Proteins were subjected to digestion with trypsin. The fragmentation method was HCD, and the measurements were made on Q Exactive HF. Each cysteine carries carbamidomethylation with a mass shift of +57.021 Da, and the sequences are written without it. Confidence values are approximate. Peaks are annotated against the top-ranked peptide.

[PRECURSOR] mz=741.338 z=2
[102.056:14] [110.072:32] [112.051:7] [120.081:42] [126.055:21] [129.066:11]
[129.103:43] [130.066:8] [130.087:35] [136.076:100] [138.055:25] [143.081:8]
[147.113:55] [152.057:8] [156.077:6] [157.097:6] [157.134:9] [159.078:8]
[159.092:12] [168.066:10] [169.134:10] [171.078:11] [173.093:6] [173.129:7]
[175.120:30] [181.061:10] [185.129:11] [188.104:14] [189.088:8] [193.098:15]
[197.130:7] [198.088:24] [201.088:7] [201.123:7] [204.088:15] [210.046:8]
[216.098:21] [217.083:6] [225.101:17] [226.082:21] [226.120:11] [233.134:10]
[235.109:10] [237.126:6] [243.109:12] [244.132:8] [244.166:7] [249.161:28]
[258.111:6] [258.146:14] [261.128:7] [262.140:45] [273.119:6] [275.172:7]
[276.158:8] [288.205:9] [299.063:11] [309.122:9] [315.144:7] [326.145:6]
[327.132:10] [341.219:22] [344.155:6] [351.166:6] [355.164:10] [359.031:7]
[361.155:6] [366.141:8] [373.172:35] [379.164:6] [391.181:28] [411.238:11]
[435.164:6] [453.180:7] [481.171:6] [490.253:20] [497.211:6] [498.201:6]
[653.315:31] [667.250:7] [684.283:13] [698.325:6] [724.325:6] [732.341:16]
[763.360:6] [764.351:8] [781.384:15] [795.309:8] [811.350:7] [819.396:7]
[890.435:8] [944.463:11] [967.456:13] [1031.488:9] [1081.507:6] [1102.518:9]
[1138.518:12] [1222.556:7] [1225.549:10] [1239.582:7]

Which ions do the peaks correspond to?
147.113 → y1 +K
262.140 → y2 +D
391.181 → y3 +E
490.253 → y4 +V
653.315 → y5 +Y
781.384 → y6 +Q
967.456 → y7 +W
1081.507 → y8 +N
1138.518 → y9 +G
1239.582 → y10 +T
243.109 → b2 +QN
344.155 → b3 +T
129.103 → y1-H2O
130.087 → y1-NH3
244.132 → y2-H2O
373.172 → y3-H2O
763.360 → y6-H2O
764.351 → y6-NH3
1222.556 → y10-NH3
225.101 → b2-H2O
226.082 → b2-NH3
326.145 → b3-H2O
327.132 → b3-NH3
497.211 → b5-H2O
498.201 → b5-NH3
684.283 → b6-NH3
811.350 → b7-H2O
732.341 → precursor-H2O++
159.078 → internal TG
188.104 → internal NT-CO
198.088 → internal NT-H2O
216.098 → internal NT
273.119 → internal NTG
315.144 → internal WQ
102.056 → immonium E
136.076 → immonium Y
159.092 → immonium W

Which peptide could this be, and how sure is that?
QNTGNWQYVEDK (99%)

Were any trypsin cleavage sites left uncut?
Missed sites: 0.

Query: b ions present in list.
b2 and b3.